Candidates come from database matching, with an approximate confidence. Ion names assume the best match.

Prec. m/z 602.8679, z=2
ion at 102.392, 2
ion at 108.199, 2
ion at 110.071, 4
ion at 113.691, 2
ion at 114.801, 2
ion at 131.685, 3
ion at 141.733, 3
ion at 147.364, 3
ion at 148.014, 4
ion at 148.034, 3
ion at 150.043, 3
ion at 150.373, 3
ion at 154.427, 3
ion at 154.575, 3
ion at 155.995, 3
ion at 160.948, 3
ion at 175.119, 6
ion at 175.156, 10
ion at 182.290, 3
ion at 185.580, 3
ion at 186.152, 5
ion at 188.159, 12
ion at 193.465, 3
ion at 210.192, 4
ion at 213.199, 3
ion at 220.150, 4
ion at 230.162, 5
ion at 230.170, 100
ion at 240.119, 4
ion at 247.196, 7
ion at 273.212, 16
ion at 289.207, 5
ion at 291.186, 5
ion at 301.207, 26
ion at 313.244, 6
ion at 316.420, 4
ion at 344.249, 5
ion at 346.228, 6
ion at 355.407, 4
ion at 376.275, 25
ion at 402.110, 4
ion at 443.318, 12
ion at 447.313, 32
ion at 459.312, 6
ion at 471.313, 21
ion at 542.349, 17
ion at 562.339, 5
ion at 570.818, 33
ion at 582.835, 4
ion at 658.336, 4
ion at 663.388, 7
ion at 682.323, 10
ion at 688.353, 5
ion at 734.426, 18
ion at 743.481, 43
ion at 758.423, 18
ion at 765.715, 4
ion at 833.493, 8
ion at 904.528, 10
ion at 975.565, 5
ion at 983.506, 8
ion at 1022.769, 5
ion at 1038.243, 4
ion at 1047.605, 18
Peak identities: 376.275 y1+ +K(tmt), 447.313 y2+ +A, 562.339 y3+ +D, 663.388 y4+ +T, 734.426 y5+ +A, 833.493 y6+ +V, 904.528 y7+ +A, 301.207 b1+ +(tmt)-A, 471.313 b3+ +AV, 542.349 b4+ +A, 758.423 b6+ +TD, 273.212 a1+, 344.249 a2+, 443.318 a3+, 230.170 tag ion
Rank 1: (tmt)-AAVATDAK(tmt) (firm)
Modifications: a TMT 6/10/11-plex tag on the N-terminus and a TMT 6/10/11-plex tag on K8
Elemental formula: C47[13C]8H95N11[15N]2O16
Theoretical neutral mass: 1203.7229 Da
Mass error: -1.4 ppm
Matched intensity: 51%
Source protein: Glutathione hydrolase 1 proenzyme (Ggt1, Q60928)
Taxon: Mus musculus

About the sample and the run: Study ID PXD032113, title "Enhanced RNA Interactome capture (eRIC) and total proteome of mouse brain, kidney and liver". The origin of the sample is Mus musculus. Conditions of this sample: strain: C57BL/6J; genotype: wild type. Enzyme used for proteolysis: trypsin. MS/MS acquired on Orbitrap Fusion Lumos.